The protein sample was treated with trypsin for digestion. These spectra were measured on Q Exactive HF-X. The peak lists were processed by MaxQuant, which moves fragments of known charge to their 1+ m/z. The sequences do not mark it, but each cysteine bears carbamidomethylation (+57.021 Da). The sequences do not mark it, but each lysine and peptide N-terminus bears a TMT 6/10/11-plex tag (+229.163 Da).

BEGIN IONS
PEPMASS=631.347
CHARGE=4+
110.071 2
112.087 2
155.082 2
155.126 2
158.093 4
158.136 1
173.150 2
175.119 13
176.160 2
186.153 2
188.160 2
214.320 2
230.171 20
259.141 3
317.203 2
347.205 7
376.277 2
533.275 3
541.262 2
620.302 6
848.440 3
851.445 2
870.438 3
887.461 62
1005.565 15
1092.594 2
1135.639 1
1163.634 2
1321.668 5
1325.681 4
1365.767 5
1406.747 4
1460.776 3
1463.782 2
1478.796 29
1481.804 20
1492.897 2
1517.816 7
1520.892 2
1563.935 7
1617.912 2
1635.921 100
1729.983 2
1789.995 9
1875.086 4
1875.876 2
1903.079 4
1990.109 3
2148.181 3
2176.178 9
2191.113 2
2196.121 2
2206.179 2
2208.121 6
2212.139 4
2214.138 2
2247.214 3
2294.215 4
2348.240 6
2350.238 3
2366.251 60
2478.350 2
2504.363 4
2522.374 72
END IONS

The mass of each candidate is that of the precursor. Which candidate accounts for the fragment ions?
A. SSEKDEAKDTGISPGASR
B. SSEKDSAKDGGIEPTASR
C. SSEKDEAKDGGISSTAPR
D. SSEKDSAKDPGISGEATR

D fits best. Matched b and y ions: 8 for A, 13 for B, 8 for C and 18 for D.

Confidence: 0.99
Fragment assignments: 112.087 imm. R-NH3, 155.082 internal-PG, 158.093 y1-NH3, 175.119 y1, 230.171 tag ion, 259.141 y2-NH3, 317.203 b1, 347.205 y3, 533.275 b3, 541.262 internal-PGISGE, 620.302 y6, 870.438 y9-NH3, 887.461 y9, 1005.565 b5, 1092.594 b6, 1135.639 a7, 1163.634 b7, 1492.897 a8, 1517.816 y13, 1520.892 b8, 1617.912 b9-H2O, 1635.921 b9, 1789.995 b11, 1875.086 a12, 1903.079 b12, 1990.109 b13, 2148.181 a15, 2176.178 b15, 2206.179 y17, 2247.214 b16, 2522.374 parent